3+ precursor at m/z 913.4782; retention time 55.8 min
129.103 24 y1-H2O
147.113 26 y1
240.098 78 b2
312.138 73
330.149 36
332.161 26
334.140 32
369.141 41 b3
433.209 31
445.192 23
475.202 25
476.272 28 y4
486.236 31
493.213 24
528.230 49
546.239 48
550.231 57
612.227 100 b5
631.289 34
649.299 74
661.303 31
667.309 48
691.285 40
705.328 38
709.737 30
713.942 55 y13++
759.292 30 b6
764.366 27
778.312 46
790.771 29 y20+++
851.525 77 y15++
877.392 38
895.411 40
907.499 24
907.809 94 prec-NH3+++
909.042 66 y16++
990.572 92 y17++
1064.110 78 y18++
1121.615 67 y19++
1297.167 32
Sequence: [Gln->pyro-Glu]-QQEQDFYDFKAVNIRGKLVSLEK [90%]
Molecular formula: C124H192N32O38
Calculated mass: 2737.4075 Da
Matched intensity: 48%
From protein: Glutathione peroxidase 7 (GPX7, Q96SL4)
Location: 20-42
Residues whose order the peaks leave open: Q1-Q2, F9-K10, A11-V19, S20-E22

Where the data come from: The sample was obtained from Homo sapiens. Fragment ions were generated by HCD.